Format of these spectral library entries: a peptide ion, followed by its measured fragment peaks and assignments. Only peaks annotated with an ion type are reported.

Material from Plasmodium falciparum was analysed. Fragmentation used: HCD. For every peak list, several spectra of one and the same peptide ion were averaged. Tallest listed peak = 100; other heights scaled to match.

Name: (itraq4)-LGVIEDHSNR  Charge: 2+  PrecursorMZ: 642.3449
110.07 4 immonium H
145.11 11 intact tag
175.12 7 y1
386.29 26 a3
414.28 22 b3
496.23 5 y4-NH3
513.25 100 y4
527.37 11 b4
628.28 15 y5
633.34 12 p-H2O^2
656.41 7 b5
757.32 16 y6
771.44 26 b6
870.41 20 y7
1026.50 19 y9
Conf.: near certain